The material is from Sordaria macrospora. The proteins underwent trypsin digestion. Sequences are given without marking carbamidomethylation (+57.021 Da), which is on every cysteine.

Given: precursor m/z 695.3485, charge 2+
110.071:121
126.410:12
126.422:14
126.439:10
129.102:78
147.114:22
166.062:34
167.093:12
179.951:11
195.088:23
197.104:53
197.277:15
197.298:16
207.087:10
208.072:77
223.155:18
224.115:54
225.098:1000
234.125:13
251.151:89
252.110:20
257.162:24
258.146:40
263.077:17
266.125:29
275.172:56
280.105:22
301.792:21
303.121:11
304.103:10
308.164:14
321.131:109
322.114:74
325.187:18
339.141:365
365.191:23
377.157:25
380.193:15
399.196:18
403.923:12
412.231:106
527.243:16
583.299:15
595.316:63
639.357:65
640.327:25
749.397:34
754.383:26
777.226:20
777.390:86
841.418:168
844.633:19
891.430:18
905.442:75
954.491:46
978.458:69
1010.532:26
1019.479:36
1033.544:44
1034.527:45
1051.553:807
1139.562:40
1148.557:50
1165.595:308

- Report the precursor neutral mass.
  1388.682 Da = 2 × (m/z − 1.00728).

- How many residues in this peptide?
  Number of residues: 12.

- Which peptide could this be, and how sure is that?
  SHNPISDNLHQK
Confidence: very strong
Alternatives: -

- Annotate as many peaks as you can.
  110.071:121 [imm H]
126.410:12 [unassigned]
126.422:14 [unassigned]
126.439:10 [unassigned]
129.102:78 [y1-18]
147.114:22 [y1]
166.062:34 [unassigned]
167.093:12 [unassigned]
179.951:11 [unassigned]
195.088:23 [unassigned]
197.104:53 [a2]
197.277:15 [unassigned]
197.298:16 [unassigned]
207.087:10 [b2-18]
208.072:77 [unassigned]
223.155:18 [unassigned]
224.115:54 [int. HN-28]
225.098:1000 [b2]
234.125:13 [unassigned]
251.151:89 [unassigned]
252.110:20 [int. HN]
257.162:24 [y2-18]
258.146:40 [y2-17]
263.077:17 [unassigned]
266.125:29 [int. HQ]
275.172:56 [y2]
280.105:22 [unassigned]
301.792:21 [unassigned]
303.121:11 [unassigned]
304.103:10 [unassigned]
308.164:14 [unassigned]
321.131:109 [b3-18]
322.114:74 [b3-17]
325.187:18 [int. NPI]
339.141:365 [b3]
365.191:23 [int. NLH]
377.157:25 [unassigned]
380.193:15 [unassigned]
399.196:18 [unassigned]
403.923:12 [unassigned]
412.231:106 [y3]
527.243:16 [int. PISDN]
583.299:15 [y10^2]
595.316:63 [unassigned]
639.357:65 [y5]
640.327:25 [int. PISDNL]
749.397:34 [unassigned]
754.383:26 [y6]
777.226:20 [unassigned]
777.390:86 [unassigned]
841.418:168 [y7]
844.633:19 [unassigned]
891.430:18 [unassigned]
905.442:75 [unassigned]
954.491:46 [y8]
978.458:69 [b9]
1010.532:26 [unassigned]
1019.479:36 [unassigned]
1033.544:44 [y9-18]
1034.527:45 [y9-17]
1051.553:807 [y9]
1139.562:40 [unassigned]
1148.557:50 [y10-17]
1165.595:308 [y10]
Further peaks fit a co-eluting peptide: LHETGGSIPVHDK (2+), giving b2 251.151, b3 380.193, y3 399.196, y5 595.316, y10 1010.532, y11 1139.562